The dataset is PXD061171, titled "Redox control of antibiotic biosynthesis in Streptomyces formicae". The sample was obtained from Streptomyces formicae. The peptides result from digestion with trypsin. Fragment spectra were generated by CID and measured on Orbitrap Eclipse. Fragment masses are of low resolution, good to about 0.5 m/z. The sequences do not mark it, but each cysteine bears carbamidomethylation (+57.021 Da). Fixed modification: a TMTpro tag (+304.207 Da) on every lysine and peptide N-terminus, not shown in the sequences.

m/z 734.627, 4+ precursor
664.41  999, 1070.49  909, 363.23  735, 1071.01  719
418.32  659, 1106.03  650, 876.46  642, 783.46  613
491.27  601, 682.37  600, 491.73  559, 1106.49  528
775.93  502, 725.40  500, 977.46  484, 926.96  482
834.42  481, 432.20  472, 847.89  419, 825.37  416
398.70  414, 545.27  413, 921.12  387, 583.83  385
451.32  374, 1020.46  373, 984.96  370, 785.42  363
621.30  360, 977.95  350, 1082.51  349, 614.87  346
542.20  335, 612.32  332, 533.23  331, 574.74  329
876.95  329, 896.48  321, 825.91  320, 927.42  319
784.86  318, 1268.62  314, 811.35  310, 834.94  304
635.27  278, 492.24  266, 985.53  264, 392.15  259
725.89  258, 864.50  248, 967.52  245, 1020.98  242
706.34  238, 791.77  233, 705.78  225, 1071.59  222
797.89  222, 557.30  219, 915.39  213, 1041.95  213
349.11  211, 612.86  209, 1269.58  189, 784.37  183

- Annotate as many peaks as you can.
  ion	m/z
b4++	363.23
b1 or y7++	392.15
b5++	398.70
y4	432.20
b2	491.27
b7++	491.73
y5	545.27
b10++	621.30
y11++	635.27
y6	682.37
b4	725.40
y7	783.46
y7 iso1	784.37
b13++	784.86
b20+++	797.89
b14++	834.42
y15++	847.89
y16++	876.46
y8	896.48
y17++	926.96
y9	967.52
y18++	977.46
b16++	984.96
b17++	1020.46
y19++	1041.95
y20++	1070.49
y10	1082.51
y21++	1106.03
y11	1268.62
y11 iso1	1269.58

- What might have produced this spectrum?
  - SVPHAGETTGPETVWDALTHLGAER: 99%

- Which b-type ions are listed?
  b2, b4, b5, b7, b10, b13, b14, b16, b17 and b20.